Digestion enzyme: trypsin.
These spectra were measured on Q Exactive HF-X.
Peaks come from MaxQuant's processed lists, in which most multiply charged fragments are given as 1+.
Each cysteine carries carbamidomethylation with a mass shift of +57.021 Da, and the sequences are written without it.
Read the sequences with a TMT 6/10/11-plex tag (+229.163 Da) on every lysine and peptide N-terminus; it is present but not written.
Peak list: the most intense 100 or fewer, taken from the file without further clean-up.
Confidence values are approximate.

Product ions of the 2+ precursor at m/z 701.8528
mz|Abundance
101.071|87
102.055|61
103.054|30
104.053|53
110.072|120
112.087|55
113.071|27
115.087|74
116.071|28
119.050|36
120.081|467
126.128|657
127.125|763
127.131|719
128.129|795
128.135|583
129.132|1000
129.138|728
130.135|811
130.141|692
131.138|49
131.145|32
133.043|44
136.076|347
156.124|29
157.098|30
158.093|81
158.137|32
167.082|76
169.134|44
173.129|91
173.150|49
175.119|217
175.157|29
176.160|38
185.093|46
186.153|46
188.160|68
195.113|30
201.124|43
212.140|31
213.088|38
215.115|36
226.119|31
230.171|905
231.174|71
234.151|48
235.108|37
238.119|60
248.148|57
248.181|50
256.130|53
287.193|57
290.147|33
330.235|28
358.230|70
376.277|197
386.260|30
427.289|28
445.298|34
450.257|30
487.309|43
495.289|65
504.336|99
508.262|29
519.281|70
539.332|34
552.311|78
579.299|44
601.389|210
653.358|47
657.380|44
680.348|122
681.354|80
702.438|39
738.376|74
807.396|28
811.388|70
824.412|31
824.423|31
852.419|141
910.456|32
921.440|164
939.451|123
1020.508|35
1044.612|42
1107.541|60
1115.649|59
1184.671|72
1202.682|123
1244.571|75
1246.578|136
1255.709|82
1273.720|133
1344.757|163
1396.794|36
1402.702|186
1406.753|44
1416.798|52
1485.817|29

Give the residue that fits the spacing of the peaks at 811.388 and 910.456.
The observed gap, 99.068, agrees with the residue mass of valine (V), 99.068.

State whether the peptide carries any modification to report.
No, none to report.

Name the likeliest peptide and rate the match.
{"GYETMVNFGR": 0.99}

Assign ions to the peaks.
175.119 [y1+ +R]; 824.412 [y7+]; 287.193 [b1+ +G]; 450.257 [b2+ +Y]; 579.299 [b3+ +E]; 680.348 [b4+ +T]; 811.388 [b5+ +M]; 910.456 [b6+ +V]; 158.093 [y1-NH3+]; 215.115 [y2-NH3+]; 1402.702 [parent+]; 102.055 [immonium E]; 104.053 [immonium M]; 112.087 [immonium R-NH3]; 120.081 [immonium F]; 136.076 [immonium Y]; 230.171 [tag ion]; 126.128 [tag reporter]; 127.125 [tag reporter]; 127.131 [tag reporter]; 128.129 [tag reporter]; 128.135 [tag reporter]; 129.132 [tag reporter]; 129.138 [tag reporter]; 130.135 [tag reporter]; 130.141 [tag reporter]; 131.138 [tag reporter]; 131.145 [tag reporter]; 231.174 [tag ion 13C]; 681.354 [b4+ 13C]

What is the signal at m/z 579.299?
Peak at m/z 579.299, assigned b3+: the first 3 residues (GYE), charge 1+.

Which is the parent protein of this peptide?
Receptor expression-enhancing protein 3 (REEP3, Q6NUK4), residues 114 to 123.